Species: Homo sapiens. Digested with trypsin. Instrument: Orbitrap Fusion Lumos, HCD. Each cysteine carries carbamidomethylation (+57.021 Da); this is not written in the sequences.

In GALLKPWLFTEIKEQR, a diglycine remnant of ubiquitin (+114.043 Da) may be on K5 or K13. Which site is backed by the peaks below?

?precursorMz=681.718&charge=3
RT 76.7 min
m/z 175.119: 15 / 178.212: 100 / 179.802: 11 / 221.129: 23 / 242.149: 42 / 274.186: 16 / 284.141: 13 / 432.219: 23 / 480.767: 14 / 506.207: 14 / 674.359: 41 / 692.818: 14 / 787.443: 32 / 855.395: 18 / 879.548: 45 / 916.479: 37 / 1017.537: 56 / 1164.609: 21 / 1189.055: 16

The modification is assigned to K13: GALLKPWLFTEIK(+114.04)EQR. A fit to y4 at 674.359, b8 at 879.548 and y7 at 1017.537 is obtained with K13 and not with K5.

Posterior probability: 0.99
Peaks accounted for: 1017.537 -> y7; 879.548 -> b8; 242.149 -> b3; 674.359 -> y4; 916.479 -> y6; 787.443 -> y5; 432.219 -> y3; 1164.609 -> y8; 175.119 -> y1; 284.141 -> internal-PW